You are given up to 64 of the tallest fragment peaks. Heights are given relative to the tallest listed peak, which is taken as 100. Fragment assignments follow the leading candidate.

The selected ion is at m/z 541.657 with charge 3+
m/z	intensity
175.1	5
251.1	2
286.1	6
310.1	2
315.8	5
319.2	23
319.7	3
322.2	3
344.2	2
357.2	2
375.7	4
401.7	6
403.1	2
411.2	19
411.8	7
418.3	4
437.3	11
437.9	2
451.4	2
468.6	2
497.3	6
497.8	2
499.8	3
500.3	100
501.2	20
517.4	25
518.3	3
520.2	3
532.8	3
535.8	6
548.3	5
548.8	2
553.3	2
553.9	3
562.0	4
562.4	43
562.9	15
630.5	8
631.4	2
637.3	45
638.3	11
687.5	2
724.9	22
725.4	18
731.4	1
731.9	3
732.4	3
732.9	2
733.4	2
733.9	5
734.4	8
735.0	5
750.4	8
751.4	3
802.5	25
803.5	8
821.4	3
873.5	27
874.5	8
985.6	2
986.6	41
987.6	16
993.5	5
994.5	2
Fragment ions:
175.1	y1+
403.1	y3+
500.3	y4+
637.3	y5+
319.2	y5++
750.4	y6+
375.7	y6++
821.4	y7+
411.2	y7++
993.5	y9+
497.3	y9++
418.3	b1+
517.4	b2+
630.5	b3+
687.5	b4+
802.5	b5+
873.5	b6+
437.3	b6++
986.6	b7+
562.4	b8++
724.9	b11++
732.4	y6-H2O+
501.2	y4+ iso1
518.3	b2+ iso1
631.4	b3+ iso1
638.3	y5+ iso1
751.4	y6+ iso1
874.5	b6+ iso1
987.6	b7+ iso1
994.5	y9+ iso1
Sequence: (tmtpro)-LVIGDALHPLDR (0.99)
Modifications: a TMTpro tag on the N-terminus | Bonds covered: 10 of 11 | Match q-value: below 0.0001 | Residues whose order the peaks leave open: L10-D11

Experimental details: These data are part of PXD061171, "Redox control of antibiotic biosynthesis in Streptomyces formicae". Sample organism: Streptomyces formicae. Sample details: material: whole-cell biomass; medium: SFM agar; time: 5 days growth. The digesting enzyme was trypsin. Fragmentation was carried out by CID, with Orbitrap Eclipse as the instrument. Expect fragment mass errors of up to 0.5 m/z.